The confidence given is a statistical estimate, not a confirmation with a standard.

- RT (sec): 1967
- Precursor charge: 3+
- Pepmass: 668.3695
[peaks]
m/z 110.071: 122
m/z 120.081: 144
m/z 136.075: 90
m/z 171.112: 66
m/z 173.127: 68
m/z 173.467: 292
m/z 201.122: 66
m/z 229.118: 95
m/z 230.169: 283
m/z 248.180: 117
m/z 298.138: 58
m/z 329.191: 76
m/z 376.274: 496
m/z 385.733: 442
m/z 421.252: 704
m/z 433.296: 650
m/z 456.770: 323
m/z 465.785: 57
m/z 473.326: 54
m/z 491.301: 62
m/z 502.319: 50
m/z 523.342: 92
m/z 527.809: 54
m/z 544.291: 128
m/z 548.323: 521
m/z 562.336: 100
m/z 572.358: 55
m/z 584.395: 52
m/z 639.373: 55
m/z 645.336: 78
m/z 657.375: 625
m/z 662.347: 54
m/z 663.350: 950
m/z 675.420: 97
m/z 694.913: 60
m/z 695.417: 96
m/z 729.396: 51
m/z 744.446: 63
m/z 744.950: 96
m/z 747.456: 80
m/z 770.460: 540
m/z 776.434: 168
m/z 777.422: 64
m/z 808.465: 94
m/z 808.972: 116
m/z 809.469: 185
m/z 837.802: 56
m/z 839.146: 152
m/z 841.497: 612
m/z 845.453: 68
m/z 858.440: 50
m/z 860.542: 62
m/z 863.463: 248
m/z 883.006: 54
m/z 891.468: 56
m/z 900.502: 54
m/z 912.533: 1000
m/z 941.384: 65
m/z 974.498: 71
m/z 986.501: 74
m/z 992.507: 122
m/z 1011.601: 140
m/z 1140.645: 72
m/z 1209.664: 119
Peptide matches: {"(+229.16)-NAELLAAVESLDN(+0.98)GK(+229.16)": "99%"}
Modified residues: a TMT 6/10/11-plex tag on the N-terminus, deamidation on N13 and a TMT 6/10/11-plex tag on K15; Error: -6.1 ppm; Bond coverage: 12 of 14; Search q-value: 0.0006; Source protein: aldehyde dehydrogenase (NAD(+)) (CTHT_0006570, G0RYG1); Measured neutral mass: 2002.087 Da; Residues whose order the peaks leave open: N1-E3
What each peak is: b7 (912.533), y4 (663.350), y2 (433.296), b4 (657.375), b6 (841.497), b5 (770.460), y3 (548.323), y1 (376.274), whole tag (230.169), y6 (863.463), y5 (776.434), b8 (1011.601), b3 (544.291), y7 (992.507), b10-18 (1209.664), internal VE (229.118), y4-18 (645.336), b9 (1140.645), y7-18 (974.498), y6-18 (845.453), internal SL-28 (173.127), internal SL (201.122), internal AV (171.112)

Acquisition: Species of origin: Thermochaetoides thermophila. Sample details: strain: CGMCC 3.17990; material: mycelium; medium: CCM medium; time: 3 days growth; temperature: 30, 50 and 55 °C mixed in one TMT set; fraction: 9. Digested with trypsin. For these measurements the instrument was Q Exactive Plus and fragmentation was done by HCD.